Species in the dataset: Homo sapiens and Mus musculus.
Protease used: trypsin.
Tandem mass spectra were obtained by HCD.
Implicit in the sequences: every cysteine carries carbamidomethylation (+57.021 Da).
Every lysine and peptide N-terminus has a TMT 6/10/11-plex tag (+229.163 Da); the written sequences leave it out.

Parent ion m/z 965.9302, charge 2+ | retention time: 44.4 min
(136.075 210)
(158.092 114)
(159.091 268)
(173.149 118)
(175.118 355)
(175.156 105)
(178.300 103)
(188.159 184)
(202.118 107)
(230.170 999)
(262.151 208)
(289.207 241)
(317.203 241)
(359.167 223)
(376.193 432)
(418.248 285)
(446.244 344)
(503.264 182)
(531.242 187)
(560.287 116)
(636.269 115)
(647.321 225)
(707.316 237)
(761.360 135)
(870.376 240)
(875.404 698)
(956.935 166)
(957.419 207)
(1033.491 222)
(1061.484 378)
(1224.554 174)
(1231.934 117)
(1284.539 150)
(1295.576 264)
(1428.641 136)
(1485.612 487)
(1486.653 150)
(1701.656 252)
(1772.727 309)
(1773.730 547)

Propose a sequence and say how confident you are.
1. SEGGSGGNWYAMENSR 99%

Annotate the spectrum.
y(1) 175.12, y(2) 262.15, y(3) 376.19, y(5) 636.27, y(6) 707.32, y(7) 870.38, y(11) 1284.54, y(14) 1485.61, b(1) 317.20, b(2) 446.24, b(3) 503.26, b(4) 560.29, b(5) 647.32, b(7) 761.36, b(8) 875.40, b(9) 1061.48, b(10) 1224.55, b(11) 1295.58, y(1)-NH3 158.09, y(3)-NH3 359.17, a(1) 289.21, a(2) 418.25, a(9) 1033.49, precursor-H2O²⁺ 956.94, precursor-NH3²⁺ 957.42, Y immonium 136.08, W immonium 159.09, whole tag 230.17